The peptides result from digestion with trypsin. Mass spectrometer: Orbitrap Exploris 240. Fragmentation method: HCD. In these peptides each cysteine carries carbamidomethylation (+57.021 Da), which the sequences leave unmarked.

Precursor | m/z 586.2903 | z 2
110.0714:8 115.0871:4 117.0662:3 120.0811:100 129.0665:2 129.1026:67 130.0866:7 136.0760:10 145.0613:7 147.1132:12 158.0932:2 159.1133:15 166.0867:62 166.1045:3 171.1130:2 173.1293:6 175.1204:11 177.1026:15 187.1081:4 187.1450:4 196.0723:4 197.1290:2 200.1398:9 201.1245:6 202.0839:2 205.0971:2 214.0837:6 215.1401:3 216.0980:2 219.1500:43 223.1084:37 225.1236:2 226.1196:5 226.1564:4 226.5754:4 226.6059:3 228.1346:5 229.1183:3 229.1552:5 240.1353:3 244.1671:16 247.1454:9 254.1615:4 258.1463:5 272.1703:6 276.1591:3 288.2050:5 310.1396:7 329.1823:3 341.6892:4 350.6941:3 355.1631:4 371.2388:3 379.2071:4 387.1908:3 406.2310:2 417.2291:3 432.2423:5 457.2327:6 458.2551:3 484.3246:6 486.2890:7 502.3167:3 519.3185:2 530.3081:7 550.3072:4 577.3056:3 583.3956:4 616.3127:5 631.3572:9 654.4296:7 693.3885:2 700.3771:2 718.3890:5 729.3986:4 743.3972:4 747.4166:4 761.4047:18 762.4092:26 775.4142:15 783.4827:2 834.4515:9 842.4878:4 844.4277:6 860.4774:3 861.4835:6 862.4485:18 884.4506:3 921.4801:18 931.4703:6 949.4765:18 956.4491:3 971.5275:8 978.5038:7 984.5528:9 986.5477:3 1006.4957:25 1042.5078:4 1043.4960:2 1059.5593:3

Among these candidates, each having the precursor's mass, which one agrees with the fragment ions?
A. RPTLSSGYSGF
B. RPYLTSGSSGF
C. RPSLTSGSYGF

RPYLTSGSSGF, labeled B. Tally of matched b and y ions: 7 for A, 12 for B and 5 for C.

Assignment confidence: 99%
Fragment assignments: 120.0811: imm. F, 166.0867: y1+, 223.1084: y2+, 1006.4957: b10+, 862.4485: b8+, 949.4765: b9+, 921.4801: a9+, 775.4142: b7+, 136.0760: imm. Y, 631.3572: b5+, 834.4515: a8+, 310.1396: y3+, 530.3081: b4+, 978.5038: a10+, 844.4277: b8-H2O+, 931.4703: b9-H2O+, 718.3890: b6+, 254.1615: b2+, 747.4166: a7+, 379.2071: b7-H2O++, 502.3167: a4+, 417.2291: b3+, 350.6941: b6-H2O++, 205.0971: y2-H2O+, 700.3771: b6-H2O+